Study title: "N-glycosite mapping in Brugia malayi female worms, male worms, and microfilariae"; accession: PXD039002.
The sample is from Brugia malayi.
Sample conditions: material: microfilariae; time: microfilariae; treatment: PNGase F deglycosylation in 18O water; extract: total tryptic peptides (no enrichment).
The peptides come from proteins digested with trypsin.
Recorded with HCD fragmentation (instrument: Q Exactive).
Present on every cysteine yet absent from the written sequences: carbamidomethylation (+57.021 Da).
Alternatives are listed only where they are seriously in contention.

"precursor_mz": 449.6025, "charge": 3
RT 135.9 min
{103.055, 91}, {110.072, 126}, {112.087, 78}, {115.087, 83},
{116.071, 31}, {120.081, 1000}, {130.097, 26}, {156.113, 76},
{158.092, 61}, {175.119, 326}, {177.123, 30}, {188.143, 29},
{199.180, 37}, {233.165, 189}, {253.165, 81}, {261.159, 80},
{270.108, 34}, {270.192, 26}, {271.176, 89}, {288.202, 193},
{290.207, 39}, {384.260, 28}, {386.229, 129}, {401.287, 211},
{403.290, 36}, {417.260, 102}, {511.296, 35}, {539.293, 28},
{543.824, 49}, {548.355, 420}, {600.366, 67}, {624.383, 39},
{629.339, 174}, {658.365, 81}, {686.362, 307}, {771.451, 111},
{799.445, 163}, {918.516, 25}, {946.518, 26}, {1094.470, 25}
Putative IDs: {"FLRPDGIFILR": "99%"}
Modifications: none; Formula: C65H103N17O14; Calculated monoisotopic mass: 1345.7870 Da; Error: -1.0 ppm; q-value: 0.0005; Precursor neutral mass: 1345.786 Da; Order not shown by the fragments: P4-D5
Annotation:
{103.055, 91} n/a, {110.072, 126} n/a, {112.087, 78} R-NH3 immonium, {115.087, 83} n/a,
{116.071, 31} n/a, {120.081, 1000} F immonium, {130.097, 26} n/a, {156.113, 76} n/a,
{158.092, 61} y1-NH3, {175.119, 326} y1, {177.123, 30} n/a, {188.143, 29} n/a,
{199.180, 37} n/a, {233.165, 189} a2, {253.165, 81} n/a, {261.159, 80} b2,
{270.108, 34} int(PDG), {270.192, 26} y2-H2O, {271.176, 89} y2-NH3, {288.202, 193} y2,
{290.207, 39} n/a, {384.260, 28} y3-NH3, {386.229, 129} n/a, {401.287, 211} y3,
{403.290, 36} n/a, {417.260, 102} b3, {511.296, 35} n/a, {539.293, 28} n/a,
{543.824, 49} y9^2, {548.355, 420} y4, {600.366, 67} y10^2, {624.383, 39} n/a,
{629.339, 174} b5, {658.365, 81} a6, {686.362, 307} b6, {771.451, 111} a7,
{799.445, 163} b7, {918.516, 25} a8, {946.518, 26} b8, {1094.470, 25} n/a